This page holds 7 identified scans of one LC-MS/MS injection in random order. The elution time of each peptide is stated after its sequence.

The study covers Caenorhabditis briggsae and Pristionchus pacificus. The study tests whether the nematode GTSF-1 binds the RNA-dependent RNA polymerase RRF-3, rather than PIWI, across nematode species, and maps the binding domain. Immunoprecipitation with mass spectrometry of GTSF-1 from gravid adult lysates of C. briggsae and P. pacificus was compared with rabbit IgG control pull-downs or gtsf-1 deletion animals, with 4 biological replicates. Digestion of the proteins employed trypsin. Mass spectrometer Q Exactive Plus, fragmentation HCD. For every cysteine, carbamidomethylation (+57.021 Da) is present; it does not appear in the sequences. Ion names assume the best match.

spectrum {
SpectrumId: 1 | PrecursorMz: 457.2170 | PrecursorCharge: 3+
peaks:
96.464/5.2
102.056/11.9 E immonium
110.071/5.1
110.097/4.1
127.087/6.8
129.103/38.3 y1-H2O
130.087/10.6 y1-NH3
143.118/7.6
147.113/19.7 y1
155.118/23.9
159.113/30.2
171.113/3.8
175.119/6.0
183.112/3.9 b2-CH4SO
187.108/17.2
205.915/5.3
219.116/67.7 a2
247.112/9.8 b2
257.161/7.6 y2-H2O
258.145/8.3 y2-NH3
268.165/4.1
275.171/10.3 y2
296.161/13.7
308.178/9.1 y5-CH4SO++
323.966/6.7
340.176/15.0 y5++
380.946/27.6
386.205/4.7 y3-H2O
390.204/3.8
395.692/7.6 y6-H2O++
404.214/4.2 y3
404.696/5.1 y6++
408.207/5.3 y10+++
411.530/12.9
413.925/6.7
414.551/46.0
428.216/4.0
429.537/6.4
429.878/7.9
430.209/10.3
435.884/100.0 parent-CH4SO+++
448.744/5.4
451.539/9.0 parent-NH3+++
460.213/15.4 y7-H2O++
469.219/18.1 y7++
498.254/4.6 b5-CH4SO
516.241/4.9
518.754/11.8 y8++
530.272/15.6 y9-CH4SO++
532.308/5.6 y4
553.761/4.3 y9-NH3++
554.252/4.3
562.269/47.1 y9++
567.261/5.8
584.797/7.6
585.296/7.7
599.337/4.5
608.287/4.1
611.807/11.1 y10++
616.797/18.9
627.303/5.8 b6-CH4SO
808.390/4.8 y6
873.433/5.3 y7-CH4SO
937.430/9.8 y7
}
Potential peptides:
- M(+15.99)VSVEEM(+15.99)KEQK 0.99
tR = 18.3 min

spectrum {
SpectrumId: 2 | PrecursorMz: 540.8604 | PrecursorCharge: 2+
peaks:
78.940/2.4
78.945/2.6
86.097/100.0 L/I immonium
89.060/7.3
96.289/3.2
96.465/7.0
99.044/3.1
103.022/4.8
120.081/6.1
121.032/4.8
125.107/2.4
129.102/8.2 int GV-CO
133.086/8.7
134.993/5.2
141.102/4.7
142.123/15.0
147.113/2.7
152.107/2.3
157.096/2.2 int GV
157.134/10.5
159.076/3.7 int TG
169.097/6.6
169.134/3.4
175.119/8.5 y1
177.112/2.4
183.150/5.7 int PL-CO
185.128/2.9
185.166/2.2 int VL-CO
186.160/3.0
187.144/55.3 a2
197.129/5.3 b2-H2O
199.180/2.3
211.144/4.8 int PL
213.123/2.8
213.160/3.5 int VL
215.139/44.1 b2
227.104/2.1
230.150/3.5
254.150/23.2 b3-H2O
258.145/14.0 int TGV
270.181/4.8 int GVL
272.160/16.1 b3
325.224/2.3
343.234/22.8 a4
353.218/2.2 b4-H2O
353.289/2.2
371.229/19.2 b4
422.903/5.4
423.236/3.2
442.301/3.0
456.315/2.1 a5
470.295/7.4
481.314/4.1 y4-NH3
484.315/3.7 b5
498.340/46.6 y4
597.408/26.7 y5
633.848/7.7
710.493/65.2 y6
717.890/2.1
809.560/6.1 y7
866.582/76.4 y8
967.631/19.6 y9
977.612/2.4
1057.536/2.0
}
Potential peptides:
- ITGVLVPLLR 0.99
tR = 85.9 min

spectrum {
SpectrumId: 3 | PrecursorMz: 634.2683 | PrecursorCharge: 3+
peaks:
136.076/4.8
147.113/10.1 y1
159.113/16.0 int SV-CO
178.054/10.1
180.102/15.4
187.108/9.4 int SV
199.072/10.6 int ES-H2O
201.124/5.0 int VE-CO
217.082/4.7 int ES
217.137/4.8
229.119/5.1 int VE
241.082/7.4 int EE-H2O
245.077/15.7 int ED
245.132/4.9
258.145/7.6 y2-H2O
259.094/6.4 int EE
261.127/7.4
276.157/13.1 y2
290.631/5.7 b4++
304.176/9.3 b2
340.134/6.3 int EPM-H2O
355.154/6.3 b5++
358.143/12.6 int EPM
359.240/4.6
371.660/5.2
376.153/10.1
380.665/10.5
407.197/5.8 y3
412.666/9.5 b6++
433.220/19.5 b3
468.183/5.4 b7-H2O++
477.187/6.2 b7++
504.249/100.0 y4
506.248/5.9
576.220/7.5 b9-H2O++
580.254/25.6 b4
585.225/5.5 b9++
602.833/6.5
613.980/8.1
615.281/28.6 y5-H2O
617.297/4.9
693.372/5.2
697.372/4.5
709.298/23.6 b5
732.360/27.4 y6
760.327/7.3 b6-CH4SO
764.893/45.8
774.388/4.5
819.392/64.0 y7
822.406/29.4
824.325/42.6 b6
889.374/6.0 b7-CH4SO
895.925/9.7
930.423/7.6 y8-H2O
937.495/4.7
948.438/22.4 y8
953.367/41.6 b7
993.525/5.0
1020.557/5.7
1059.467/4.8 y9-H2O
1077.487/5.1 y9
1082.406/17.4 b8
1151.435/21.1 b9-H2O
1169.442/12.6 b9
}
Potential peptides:
- RFEM(+15.99)EDEESVEPMEK 0.99
tR = 47.0 min

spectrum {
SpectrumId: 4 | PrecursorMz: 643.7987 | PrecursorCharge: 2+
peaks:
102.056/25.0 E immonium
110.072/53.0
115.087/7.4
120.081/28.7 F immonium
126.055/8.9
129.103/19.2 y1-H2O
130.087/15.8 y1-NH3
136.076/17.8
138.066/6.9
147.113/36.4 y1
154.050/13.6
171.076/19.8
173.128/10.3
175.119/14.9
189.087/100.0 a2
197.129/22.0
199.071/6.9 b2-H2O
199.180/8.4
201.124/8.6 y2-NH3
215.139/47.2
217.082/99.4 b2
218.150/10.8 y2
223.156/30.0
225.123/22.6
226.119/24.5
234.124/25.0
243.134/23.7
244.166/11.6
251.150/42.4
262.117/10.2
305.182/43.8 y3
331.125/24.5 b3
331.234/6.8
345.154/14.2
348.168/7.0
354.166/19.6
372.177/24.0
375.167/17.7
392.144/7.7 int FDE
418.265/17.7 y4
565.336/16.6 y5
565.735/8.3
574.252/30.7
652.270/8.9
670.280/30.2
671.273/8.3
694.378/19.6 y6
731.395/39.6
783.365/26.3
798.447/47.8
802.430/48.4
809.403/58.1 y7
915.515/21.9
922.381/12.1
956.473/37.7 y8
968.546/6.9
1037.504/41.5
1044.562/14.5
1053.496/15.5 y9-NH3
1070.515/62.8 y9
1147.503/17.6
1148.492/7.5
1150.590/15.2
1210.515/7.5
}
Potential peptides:
- SENFDEFLSAK 0.99
tR = 78.9 min

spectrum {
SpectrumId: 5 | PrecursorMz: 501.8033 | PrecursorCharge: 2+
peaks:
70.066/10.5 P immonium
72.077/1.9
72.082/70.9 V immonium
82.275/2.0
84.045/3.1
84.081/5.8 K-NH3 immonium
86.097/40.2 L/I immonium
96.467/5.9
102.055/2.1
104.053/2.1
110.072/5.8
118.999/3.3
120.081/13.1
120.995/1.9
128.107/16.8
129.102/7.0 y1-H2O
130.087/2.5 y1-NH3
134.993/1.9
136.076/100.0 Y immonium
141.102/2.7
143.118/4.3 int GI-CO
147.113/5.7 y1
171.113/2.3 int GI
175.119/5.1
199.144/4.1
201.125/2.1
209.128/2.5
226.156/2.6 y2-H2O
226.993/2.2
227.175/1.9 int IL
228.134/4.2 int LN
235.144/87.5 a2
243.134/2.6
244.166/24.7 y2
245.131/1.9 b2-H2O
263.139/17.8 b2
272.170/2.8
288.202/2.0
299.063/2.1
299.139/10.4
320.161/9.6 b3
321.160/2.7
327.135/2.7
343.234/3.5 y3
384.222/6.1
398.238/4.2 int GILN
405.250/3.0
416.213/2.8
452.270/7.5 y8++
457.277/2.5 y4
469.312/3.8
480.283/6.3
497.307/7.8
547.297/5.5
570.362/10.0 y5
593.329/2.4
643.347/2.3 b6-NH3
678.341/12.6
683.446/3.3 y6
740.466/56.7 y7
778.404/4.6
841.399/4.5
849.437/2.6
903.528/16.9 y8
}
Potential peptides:
- VYGILNVPK 0.99
tR = 73.1 min

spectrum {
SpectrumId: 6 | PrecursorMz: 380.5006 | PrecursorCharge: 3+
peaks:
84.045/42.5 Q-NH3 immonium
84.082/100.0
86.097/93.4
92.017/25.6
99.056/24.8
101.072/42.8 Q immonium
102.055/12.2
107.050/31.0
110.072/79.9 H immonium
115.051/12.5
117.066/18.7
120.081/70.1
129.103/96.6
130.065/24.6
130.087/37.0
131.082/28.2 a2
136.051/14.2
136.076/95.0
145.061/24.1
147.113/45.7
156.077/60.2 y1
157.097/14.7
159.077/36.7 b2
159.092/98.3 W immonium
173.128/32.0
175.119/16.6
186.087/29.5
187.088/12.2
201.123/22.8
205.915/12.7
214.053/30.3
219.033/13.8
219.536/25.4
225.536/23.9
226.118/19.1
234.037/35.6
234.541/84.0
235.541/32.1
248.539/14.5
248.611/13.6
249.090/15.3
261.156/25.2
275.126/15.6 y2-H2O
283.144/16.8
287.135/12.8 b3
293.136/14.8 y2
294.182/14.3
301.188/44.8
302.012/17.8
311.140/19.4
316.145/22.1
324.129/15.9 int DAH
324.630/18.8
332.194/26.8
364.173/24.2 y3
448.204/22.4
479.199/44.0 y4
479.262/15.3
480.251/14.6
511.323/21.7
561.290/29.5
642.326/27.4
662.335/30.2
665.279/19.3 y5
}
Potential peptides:
- TGQTSWDAHH 0.99
tR = 22.0 min

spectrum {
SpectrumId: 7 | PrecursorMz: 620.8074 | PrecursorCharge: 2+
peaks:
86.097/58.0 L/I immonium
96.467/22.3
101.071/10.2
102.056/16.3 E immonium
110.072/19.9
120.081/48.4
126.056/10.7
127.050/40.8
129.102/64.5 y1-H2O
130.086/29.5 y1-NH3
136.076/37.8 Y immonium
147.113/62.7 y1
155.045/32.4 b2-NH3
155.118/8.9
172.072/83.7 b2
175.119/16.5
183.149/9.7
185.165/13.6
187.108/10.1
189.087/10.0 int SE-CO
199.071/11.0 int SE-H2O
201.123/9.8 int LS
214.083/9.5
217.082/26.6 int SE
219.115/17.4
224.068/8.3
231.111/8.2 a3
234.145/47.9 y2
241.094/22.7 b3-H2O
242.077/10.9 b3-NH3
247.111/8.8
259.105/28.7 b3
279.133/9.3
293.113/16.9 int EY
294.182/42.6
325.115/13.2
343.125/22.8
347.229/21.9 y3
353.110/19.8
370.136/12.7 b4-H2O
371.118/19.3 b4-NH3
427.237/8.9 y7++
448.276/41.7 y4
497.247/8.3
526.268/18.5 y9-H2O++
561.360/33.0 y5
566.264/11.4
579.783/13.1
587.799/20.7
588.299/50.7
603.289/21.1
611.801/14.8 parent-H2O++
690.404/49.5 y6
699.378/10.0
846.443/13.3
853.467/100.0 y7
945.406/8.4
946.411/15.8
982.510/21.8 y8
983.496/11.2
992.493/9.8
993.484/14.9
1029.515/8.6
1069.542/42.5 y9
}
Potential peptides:
- GNSEYEITLSK 0.99
tR = 57.0 min